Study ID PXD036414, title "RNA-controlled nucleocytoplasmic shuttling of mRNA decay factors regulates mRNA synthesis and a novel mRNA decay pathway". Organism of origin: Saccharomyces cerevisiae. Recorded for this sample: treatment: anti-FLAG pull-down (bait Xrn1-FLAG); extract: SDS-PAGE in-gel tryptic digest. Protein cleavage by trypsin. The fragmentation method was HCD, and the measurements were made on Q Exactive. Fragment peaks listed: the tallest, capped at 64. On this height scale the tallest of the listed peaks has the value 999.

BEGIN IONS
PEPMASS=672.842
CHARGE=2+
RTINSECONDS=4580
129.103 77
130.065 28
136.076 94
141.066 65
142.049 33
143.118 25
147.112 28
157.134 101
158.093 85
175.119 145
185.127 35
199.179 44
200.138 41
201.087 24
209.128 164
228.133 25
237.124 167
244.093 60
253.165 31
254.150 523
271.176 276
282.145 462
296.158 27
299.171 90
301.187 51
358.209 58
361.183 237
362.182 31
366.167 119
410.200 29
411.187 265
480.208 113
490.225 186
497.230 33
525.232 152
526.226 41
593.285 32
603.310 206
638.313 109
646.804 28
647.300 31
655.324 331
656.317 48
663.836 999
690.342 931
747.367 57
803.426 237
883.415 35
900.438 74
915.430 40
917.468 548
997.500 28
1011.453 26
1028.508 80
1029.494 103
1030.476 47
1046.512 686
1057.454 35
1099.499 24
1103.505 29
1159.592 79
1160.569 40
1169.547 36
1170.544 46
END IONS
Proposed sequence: (cam)-QLENISLEGER (low, 40%)
Measured neutral mass: 1343.669 Da
Assigned peaks: 158.093 -> a(1) | 175.119 -> y(1) | 200.138 -> internal NI-CO | 228.133 -> internal NI | 244.093 -> internal EN | 271.176 -> a(2) | 282.145 -> b(2)-NH3 | 299.171 -> b(2) | 361.183 -> y(3) | 410.200 -> b(3)-H2O | 411.187 -> b(3)-NH3 | 490.225 -> y(4) | 525.232 -> b(4)-NH3 | 603.310 -> y(5) | 638.313 -> b(5)-NH3 | 663.836 -> precursor-H2O++ | 690.342 -> y(6) | 803.426 -> y(7) | 900.438 -> y(8)-NH3 | 917.468 -> y(8) | 1028.508 -> y(9)-H2O | 1029.494 -> y(9)-NH3 | 1046.512 -> y(9) | 1159.592 -> y(10)